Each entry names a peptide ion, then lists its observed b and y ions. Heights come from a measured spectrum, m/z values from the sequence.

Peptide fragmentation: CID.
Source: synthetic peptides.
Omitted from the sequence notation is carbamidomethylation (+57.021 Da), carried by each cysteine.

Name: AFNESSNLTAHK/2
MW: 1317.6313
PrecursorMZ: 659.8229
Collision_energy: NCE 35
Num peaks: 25
219.1128 9 b2
284.1717 11 y2
333.1557 4 b3
355.2088 15 y3
385.7114 3 y7 2+
429.2274 2 y8 2+
456.2565 34 y4
462.1983 15 b4
493.7487 2 y9 2+
549.2303 7 b5
550.7702 100 y10 2+
569.3406 13 y5
586.7702 2 b11 2+
624.3044 22 y11 2+
636.2624 4 b6
683.3835 14 y6
750.3053 3 b7
770.4155 43 y7
857.4476 78 y8
863.3893 14 b8
964.4371 6 b9
986.4902 31 y9
1035.4741 4 b10
1100.5331 32 y10
1172.5331 23 b11

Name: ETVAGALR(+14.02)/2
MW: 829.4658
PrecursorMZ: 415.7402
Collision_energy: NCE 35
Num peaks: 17
189.1346 71 y1
215.6423 4 y4 2+
231.0975 6 b2
251.1608 9 y5 2+
300.6950 20 y6 2+
302.2187 87 y2
330.1660 10 b3
351.2189 8 y7 2+
373.2558 32 y3
401.2031 93 b4
430.2773 100 y4
458.2245 3 b5
501.3144 47 y5
529.2617 23 b6
600.3828 12 y6
642.3457 9 b7
701.4304 1 y7

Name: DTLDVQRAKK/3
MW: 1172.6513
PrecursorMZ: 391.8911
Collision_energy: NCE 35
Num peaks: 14
147.1128 3 y1
217.0819 15 b2
315.7059 4 y5 2+
330.1660 1 b3
346.2449 2 y3
365.2401 20 y6 2+
414.7141 2 b7 2+
422.7536 33 y7 2+
445.1929 2 b4
450.2327 2 b8 2+
479.2956 100 y8 2+
502.3460 2 y4
514.2802 6 b9 2+
529.8195 4 y9 2+

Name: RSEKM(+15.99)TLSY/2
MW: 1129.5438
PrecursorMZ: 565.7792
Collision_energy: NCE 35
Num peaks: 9
182.0812 33 y1
269.1132 100 y2
373.1830 50 b3
431.7262 100 b7 2+
475.2422 83 b8 2+
501.2780 83 b4
648.3134 67 b5
749.3610 33 b6
862.4451 100 b7